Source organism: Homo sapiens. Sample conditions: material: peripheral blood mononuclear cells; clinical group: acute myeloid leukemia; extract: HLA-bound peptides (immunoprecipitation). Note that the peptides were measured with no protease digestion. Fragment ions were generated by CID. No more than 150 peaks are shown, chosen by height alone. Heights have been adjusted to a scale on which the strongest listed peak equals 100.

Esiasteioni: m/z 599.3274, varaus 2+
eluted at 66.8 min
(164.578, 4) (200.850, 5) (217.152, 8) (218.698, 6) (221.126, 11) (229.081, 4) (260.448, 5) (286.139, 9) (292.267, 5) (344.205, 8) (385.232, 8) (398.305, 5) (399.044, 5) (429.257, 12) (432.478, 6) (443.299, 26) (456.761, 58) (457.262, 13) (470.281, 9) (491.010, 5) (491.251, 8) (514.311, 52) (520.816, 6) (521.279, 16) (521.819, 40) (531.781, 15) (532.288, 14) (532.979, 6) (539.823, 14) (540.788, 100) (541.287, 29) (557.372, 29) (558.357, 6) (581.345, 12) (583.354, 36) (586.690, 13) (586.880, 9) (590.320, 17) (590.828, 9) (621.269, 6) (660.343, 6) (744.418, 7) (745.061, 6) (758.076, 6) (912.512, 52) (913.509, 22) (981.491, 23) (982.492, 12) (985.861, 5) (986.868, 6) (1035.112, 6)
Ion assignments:
  217.15 y(2)
  558.36 y(6)
  744.42 y(8)
  912.51 y(10)
  456.76 y(10)(2+)
  521.28 y(11)(2+)
  286.14 b(3)
  981.49 b(11)
  491.25 b(11)(2+)
  540.79 b(12)(2+)
  531.78 b(12)-H2O(2+)
  590.32 precursor-H2O(2+)
  457.26 y(10)(2+) iso1
  541.29 b(12)(2+) iso1
  590.83 precursor-H2O(2+) iso1
  913.51 y(10) iso1
  982.49 b(11) iso1
Rank 1: GVEPAADGKGVVV - secure, 99%
Modified residues: none
Theoretical neutral mass: 1196.6401 Da
Intensity explained: 51%
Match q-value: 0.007
Protein: Large ribosomal subunit protein eL28 (RPL28, P46779)
Location: 50-62
Observed mass: 1196.640 Da